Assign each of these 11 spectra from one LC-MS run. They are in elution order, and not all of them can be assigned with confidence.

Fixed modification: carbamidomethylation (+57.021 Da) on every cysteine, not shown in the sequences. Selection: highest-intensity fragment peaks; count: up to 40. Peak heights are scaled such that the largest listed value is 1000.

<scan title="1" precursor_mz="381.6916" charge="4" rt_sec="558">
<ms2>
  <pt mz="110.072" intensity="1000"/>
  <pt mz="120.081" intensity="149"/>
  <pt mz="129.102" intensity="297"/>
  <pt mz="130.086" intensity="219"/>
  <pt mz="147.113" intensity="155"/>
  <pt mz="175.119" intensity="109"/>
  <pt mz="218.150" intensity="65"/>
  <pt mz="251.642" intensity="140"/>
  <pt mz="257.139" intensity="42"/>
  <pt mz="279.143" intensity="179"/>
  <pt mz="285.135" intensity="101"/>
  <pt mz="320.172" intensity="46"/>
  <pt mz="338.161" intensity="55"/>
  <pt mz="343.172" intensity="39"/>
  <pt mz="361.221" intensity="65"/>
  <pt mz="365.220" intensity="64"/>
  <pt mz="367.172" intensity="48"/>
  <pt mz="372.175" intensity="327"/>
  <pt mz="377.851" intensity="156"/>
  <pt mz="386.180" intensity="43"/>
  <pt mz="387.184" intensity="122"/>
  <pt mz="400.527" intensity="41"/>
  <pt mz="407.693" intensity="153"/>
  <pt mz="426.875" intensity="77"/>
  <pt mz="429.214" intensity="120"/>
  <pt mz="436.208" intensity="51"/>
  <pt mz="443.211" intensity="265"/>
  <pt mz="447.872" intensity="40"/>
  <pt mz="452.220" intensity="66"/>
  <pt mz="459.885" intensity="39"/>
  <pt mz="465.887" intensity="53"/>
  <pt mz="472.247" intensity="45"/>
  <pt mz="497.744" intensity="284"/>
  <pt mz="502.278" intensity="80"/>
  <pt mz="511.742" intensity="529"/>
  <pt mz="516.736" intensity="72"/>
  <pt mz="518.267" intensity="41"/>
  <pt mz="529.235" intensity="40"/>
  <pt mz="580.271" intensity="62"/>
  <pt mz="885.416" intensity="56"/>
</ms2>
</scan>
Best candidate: no confident match
Precursor neutral mass: 1522.737 Da

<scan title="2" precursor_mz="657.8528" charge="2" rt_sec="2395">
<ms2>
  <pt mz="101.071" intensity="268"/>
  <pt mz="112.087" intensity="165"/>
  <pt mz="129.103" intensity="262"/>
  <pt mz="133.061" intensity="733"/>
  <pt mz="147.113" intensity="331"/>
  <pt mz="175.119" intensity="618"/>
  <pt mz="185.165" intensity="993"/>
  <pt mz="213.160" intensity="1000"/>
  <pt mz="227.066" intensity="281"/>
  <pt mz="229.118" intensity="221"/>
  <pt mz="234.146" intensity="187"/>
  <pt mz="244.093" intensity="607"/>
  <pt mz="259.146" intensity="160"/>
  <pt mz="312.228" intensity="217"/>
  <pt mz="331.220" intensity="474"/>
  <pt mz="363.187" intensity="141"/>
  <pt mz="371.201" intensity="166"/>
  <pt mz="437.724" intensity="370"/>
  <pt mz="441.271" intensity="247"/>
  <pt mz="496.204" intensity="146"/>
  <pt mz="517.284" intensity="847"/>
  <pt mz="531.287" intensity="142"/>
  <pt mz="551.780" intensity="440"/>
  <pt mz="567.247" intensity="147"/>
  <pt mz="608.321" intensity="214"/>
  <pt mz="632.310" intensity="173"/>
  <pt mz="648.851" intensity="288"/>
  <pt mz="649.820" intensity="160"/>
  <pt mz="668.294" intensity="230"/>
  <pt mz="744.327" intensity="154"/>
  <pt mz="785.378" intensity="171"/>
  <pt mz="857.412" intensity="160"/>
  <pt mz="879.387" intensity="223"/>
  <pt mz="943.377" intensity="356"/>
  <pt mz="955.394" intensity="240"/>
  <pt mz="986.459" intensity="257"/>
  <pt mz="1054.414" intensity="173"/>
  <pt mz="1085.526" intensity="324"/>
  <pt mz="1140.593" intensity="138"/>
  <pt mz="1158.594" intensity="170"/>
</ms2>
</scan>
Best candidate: unidentified
Precursor neutral mass: 1313.691 Da

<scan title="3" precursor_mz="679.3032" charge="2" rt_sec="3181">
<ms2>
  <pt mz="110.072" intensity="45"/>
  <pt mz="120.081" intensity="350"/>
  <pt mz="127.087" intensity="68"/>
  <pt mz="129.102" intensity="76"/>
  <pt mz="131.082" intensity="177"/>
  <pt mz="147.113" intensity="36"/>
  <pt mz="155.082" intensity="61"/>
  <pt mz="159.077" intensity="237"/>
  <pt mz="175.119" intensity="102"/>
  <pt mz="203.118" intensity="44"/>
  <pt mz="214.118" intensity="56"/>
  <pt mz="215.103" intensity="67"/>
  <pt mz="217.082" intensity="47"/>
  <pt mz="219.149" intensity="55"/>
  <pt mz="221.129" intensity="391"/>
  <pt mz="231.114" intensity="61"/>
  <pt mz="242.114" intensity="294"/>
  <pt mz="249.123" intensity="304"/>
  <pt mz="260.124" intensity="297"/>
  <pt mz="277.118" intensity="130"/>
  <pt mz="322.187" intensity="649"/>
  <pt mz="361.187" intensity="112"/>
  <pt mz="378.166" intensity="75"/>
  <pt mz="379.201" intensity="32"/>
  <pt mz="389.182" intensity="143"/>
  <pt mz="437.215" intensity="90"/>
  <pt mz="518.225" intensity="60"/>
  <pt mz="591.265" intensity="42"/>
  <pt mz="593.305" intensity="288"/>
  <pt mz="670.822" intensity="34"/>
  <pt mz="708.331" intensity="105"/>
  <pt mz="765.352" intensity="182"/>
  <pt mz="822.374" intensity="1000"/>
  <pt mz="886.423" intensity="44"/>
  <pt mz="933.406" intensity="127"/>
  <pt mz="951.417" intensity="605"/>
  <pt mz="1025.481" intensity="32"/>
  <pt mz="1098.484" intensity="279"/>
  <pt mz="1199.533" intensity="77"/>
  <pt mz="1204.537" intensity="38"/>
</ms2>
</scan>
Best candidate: SATFEGGDGAE[Methyl]FR
Probability: 0.85
Chemical formula: C58H84N16O22
Precursor mass error: -2.0 ppm
Matched intensity: 87%
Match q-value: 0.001
Precursor neutral mass: 1356.592 Da
Annotated peaks:
m/z 120.081: imm(F)
m/z 131.082: a2
m/z 159.077: b2
m/z 175.119: y1
m/z 215.103: AE[Methyl] internal
m/z 221.129: TF-CO internal
m/z 231.114: TF-H2O internal
m/z 242.114: b3-H2O
m/z 249.123: TF internal
m/z 260.124: b3
m/z 277.118: FE internal
m/z 322.187: y2
m/z 378.166: TFE internal
m/z 389.182: b4-H2O
m/z 518.225: b5-H2O
m/z 591.265: y11-H2O++
m/z 593.305: y5
m/z 708.331: y6
m/z 765.352: y7
m/z 822.374: y8
m/z 933.406: y9-H2O
m/z 951.417: y9
m/z 1098.484: y10
m/z 1199.533: y11

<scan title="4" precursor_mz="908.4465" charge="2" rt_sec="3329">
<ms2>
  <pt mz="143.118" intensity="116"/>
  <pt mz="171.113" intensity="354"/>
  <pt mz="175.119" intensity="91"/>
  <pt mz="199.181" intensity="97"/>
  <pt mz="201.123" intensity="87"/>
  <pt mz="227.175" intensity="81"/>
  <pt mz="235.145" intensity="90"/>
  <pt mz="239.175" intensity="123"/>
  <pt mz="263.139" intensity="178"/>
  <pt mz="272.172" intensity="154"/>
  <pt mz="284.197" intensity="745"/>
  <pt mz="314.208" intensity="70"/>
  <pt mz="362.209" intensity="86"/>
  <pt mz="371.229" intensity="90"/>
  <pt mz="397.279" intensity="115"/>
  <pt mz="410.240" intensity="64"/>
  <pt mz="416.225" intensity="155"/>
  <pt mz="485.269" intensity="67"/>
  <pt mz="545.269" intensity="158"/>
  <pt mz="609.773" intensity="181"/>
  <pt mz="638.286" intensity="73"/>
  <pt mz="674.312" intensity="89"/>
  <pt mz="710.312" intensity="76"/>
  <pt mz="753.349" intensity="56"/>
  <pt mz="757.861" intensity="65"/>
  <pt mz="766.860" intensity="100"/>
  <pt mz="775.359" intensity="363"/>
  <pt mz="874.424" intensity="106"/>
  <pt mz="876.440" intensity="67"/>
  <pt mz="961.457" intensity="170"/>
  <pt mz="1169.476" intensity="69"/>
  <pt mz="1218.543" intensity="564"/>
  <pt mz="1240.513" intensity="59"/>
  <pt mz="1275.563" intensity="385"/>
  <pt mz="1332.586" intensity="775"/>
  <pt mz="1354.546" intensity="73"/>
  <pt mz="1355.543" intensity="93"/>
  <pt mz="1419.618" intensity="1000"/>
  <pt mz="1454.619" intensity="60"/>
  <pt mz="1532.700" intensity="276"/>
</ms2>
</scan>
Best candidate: unassigned
Precursor neutral mass: 1814.878 Da

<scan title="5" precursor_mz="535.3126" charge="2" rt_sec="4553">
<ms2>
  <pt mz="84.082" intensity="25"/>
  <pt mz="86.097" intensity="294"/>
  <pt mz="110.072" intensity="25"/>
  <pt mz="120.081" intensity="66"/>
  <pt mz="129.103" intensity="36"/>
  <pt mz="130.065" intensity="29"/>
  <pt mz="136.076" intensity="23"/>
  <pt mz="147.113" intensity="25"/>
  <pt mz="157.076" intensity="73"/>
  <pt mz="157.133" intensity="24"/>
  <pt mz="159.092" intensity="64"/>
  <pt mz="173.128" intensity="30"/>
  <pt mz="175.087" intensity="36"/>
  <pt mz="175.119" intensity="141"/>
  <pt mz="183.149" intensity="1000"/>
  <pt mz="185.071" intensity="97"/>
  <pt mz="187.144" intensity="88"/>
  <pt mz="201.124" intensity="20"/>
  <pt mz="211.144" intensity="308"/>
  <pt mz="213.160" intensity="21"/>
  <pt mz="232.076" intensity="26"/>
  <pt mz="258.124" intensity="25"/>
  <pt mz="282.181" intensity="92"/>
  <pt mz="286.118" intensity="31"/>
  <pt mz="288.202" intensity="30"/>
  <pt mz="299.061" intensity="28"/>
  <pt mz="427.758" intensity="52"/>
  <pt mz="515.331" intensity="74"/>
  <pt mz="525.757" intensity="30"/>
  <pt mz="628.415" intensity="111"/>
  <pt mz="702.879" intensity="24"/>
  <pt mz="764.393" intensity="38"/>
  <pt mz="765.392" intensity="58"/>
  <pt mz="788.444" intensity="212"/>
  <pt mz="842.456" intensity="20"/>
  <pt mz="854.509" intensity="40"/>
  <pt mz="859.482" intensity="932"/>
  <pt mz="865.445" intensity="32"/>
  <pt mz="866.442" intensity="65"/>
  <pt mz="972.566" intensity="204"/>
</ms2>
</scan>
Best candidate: PIACLNLLR
Probability: 0.99
Chemical formula: C47H84N14O12S
Precursor mass error: -0.7 ppm
Matched intensity: 77%
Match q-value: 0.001
Precursor neutral mass: 1068.611 Da
Annotated peaks:
m/z 86.097: imm(L/I)
m/z 175.119: y1
m/z 183.149: a2
m/z 211.144: b2
m/z 232.076: AC internal
m/z 282.181: b3
m/z 288.202: y2
m/z 515.331: y4
m/z 628.415: y5
m/z 765.392: b7-NH3
m/z 788.444: y6
m/z 842.456: y7-NH3
m/z 859.482: y7
m/z 972.566: y8

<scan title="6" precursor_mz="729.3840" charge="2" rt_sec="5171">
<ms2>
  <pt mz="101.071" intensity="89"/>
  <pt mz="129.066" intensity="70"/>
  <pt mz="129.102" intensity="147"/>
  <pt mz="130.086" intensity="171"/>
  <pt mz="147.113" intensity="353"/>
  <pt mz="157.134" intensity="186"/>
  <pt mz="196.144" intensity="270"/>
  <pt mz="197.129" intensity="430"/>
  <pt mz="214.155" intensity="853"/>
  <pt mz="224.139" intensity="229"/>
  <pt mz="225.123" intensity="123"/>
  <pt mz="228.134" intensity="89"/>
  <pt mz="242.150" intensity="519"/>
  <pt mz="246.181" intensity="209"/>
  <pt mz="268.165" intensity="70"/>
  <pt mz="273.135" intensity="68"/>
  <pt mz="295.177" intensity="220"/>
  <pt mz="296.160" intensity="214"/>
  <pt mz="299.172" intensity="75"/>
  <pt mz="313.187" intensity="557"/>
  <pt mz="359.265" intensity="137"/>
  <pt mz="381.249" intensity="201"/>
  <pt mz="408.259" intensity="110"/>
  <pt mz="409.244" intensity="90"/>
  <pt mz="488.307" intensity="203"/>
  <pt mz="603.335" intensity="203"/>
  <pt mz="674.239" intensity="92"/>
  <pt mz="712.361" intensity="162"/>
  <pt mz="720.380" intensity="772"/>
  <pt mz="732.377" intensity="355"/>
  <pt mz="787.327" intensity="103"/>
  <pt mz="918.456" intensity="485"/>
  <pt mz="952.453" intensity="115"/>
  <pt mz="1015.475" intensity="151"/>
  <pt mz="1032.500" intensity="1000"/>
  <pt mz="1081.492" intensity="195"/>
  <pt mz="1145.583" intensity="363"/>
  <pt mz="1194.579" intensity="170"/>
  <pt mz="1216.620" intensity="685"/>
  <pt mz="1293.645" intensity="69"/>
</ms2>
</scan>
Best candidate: no reliable match
Precursor neutral mass: 1456.753 Da

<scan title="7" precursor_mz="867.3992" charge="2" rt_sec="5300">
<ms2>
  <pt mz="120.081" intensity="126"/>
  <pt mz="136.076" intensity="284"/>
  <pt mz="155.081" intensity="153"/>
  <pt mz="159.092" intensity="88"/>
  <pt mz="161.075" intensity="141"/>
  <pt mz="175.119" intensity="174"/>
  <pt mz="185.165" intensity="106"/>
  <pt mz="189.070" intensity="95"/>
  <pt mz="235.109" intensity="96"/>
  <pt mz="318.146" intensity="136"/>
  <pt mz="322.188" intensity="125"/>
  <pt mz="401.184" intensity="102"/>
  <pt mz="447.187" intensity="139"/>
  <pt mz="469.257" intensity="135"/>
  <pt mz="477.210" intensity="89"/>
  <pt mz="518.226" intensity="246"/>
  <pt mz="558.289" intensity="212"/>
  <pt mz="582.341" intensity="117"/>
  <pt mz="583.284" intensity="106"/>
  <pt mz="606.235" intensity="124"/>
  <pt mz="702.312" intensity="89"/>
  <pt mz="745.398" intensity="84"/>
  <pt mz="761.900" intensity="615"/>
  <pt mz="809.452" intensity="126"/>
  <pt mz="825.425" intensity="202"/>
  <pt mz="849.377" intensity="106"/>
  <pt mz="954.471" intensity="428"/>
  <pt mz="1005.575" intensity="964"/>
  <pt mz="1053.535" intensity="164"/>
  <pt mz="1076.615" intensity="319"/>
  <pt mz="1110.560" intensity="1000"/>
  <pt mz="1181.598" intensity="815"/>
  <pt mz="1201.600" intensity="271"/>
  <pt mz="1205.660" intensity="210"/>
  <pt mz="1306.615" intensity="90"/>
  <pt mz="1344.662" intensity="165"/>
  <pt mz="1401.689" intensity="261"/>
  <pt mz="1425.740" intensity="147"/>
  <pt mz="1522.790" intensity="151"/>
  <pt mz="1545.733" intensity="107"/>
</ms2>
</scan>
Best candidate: GMGSGYAGVENELFFR
Probability: 0.99
Chemical formula: C77H112N20O24S
Precursor mass error: -2.3 ppm
Matched intensity: 50%
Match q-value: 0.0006
Precursor neutral mass: 1732.784 Da
Annotated peaks:
m/z 120.081: imm(F)
m/z 136.076: imm(Y)
m/z 161.075: a2
m/z 175.119: y1
m/z 189.070: b2
m/z 235.109: YA internal
m/z 322.188: y2
m/z 469.257: y3
m/z 582.341: y4
m/z 606.235: b7-H2O
m/z 825.425: y6
m/z 954.471: y7
m/z 1053.535: y8
m/z 1110.560: y9
m/z 1181.598: y10
m/z 1344.662: y11
m/z 1401.689: y12
m/z 1545.733: y14

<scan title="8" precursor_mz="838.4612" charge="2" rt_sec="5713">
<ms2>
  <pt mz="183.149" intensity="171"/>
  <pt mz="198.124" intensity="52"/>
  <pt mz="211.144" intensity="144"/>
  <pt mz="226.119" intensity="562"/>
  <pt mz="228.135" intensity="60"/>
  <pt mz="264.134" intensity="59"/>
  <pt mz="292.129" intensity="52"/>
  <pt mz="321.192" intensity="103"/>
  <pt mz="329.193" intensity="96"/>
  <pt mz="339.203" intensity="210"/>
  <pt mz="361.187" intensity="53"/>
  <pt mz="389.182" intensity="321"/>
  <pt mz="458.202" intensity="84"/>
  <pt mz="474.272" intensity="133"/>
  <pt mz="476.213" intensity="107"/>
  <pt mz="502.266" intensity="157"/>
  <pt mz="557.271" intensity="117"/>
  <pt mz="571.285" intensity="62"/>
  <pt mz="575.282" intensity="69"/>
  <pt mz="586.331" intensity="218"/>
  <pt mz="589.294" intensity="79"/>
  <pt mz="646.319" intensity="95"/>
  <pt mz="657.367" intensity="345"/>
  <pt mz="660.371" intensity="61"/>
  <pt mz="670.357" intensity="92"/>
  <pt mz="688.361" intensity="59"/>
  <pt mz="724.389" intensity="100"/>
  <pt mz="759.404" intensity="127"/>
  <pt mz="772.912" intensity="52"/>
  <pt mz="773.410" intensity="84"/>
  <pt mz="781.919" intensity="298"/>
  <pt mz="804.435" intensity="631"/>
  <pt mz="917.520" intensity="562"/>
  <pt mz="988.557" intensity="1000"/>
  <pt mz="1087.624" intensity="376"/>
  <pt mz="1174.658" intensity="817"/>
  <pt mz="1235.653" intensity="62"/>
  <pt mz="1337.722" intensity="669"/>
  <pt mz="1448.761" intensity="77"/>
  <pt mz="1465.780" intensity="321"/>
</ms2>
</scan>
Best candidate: LPQYSVALFAGSVGPR[Methyl]
Probability: 0.40
Precursor neutral mass: 1674.908 Da
Annotated peaks:
m/z 183.149: a2
m/z 198.124: PQ-CO internal
m/z 211.144: b2
m/z 226.119: PQ internal
m/z 264.134: QY-CO internal
m/z 292.129: QY internal
m/z 321.192: b3-H2O
m/z 339.203: b3
m/z 389.182: PQY internal
m/z 474.272: a4
m/z 476.213: PQYS internal
m/z 502.266: b4
m/z 571.285: b5-H2O
m/z 575.282: PQYSV internal
m/z 586.331: y6
m/z 589.294: b5
m/z 646.319: PQYSVA internal
m/z 657.367: y7
m/z 660.371: a6
m/z 670.357: b6-H2O
m/z 688.361: b6
m/z 724.389: y14-H2O++
m/z 759.404: b7
m/z 772.912: y15-H2O++
m/z 773.410: y15-NH3++
m/z 781.919: y15++
m/z 804.435: y8
m/z 917.520: y9
m/z 988.557: y10
m/z 1087.624: y11
m/z 1174.658: y12
m/z 1337.722: y13
m/z 1448.761: y14-NH3
m/z 1465.780: y14

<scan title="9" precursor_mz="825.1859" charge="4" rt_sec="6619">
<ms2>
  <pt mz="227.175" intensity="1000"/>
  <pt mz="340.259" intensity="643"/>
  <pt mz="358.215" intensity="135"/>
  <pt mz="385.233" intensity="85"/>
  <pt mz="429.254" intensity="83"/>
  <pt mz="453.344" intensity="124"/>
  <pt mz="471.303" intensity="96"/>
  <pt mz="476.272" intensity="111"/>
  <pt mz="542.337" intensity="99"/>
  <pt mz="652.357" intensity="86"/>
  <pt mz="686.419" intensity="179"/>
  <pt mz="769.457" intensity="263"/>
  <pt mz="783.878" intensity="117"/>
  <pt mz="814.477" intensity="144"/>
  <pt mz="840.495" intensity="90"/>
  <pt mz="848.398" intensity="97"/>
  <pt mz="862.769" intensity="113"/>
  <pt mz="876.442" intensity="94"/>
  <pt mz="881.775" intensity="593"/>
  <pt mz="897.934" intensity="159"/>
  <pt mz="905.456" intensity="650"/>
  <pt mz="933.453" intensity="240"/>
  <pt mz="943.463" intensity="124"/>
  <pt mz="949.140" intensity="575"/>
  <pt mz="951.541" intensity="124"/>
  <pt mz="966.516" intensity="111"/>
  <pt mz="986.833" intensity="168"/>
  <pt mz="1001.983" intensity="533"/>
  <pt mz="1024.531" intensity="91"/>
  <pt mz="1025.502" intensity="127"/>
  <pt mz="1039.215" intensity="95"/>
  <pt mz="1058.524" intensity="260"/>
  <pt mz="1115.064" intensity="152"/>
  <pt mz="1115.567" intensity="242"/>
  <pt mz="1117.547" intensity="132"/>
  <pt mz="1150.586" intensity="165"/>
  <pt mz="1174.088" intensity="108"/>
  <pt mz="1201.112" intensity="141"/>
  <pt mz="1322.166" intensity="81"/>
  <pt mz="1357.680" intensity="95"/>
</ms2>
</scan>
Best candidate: unassigned
Precursor neutral mass: 3296.714 Da

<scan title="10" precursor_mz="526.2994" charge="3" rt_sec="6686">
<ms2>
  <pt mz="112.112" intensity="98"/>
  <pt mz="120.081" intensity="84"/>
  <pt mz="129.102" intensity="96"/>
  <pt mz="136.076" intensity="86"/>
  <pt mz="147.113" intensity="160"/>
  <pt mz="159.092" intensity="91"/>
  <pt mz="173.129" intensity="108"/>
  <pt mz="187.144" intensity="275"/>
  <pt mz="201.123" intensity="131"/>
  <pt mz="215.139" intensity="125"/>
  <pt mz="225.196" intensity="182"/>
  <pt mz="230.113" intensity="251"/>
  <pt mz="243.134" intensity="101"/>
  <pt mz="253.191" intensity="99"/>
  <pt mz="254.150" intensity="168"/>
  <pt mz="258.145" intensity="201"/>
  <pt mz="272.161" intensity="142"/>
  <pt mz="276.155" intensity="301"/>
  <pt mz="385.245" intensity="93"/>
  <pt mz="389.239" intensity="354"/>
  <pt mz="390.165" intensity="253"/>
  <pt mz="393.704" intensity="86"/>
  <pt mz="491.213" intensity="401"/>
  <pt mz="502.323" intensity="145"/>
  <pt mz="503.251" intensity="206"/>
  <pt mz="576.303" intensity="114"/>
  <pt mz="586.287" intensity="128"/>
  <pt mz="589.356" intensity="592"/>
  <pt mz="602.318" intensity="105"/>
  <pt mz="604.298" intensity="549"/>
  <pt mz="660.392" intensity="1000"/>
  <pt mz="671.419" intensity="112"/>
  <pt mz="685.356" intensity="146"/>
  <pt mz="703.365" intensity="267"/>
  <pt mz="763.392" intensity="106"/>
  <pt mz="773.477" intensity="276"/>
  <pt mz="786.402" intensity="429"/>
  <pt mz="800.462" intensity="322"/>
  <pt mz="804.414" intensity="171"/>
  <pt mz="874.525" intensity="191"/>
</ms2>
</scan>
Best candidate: TPYELVTLASIVE[Methyl]K
Probability: 0.55
Precursor neutral mass: 1575.876 Da
Annotated peaks:
m/z 129.102: y1-H2O
m/z 136.076: imm(Y)
m/z 147.113: y1
m/z 173.129: VT-CO internal
m/z 187.144: TL-CO internal
m/z 201.123: VT internal
m/z 215.139: TL internal
m/z 243.134: EL internal
m/z 272.161: y2-H2O
m/z 385.245: VTLA internal
m/z 389.239: y3
m/z 390.165: PYE internal
m/z 491.213: b4
m/z 502.323: y4
m/z 503.251: PYEL internal
m/z 576.303: a5
m/z 586.287: b5-H2O
m/z 589.356: y5
m/z 602.318: PYELV internal
m/z 604.298: b5
m/z 660.392: y6
m/z 685.356: b6-H2O
m/z 703.365: b6
m/z 773.477: y7
m/z 786.402: b7-H2O
m/z 804.414: b7
m/z 874.525: y8

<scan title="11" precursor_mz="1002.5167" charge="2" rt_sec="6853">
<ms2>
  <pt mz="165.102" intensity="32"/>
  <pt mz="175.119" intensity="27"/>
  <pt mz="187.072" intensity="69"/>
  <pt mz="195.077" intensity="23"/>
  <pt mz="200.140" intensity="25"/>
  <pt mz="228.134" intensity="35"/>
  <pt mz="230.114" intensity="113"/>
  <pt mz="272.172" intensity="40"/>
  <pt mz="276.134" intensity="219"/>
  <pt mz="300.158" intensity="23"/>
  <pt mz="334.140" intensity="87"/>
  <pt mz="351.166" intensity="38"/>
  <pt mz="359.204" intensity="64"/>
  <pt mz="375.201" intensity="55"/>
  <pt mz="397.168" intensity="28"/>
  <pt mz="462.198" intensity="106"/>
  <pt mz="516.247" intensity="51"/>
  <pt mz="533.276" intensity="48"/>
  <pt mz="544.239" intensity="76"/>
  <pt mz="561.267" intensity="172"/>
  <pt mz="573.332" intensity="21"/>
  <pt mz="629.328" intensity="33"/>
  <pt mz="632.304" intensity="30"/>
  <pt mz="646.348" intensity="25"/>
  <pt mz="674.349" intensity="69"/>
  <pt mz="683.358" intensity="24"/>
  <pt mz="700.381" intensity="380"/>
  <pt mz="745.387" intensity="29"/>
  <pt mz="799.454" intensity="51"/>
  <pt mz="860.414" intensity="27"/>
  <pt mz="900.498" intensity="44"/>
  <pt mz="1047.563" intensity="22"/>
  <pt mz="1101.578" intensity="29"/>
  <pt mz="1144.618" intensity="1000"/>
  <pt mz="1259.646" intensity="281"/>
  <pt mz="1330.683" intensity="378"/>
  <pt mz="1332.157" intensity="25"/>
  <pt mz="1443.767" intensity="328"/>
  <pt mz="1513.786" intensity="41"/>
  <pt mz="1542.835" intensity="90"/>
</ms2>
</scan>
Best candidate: unknown
Precursor neutral mass: 2003.019 Da

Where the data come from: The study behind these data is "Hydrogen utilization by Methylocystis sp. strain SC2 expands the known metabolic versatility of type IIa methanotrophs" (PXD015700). Derived from Methylocystis hydrogenophila. Proteolytic enzyme: trypsin. Acquired on Q Exactive.